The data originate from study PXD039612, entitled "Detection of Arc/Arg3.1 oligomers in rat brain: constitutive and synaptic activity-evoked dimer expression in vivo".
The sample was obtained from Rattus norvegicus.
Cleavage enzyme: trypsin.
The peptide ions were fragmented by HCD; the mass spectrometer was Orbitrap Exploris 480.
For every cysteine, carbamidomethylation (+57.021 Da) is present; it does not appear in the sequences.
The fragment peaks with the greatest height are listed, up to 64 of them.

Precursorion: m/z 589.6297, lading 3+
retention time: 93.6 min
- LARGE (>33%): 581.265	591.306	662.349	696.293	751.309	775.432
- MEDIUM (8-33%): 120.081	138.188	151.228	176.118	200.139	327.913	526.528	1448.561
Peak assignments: y7 (662.349) | y6 (591.306) | y8 (775.432) | b6 (751.309) | a2 (200.139) | imm. F (120.081)
Best hit: NLCSEFLQLASANTAK (prob. 90%)
Calculated mass: 1765.8669 Da; Mass error: +0.2 ppm; Backbone bonds with an ion: 4 of 15; Protein match: STAM-binding protein (Stambp, Q8R424); Position in protein: 262-277; Species: Rattus norvegicus; Neutral mass: 1765.867 Da; Residues whose order the peaks leave open: N1-F6, L7-Q8, S11-K16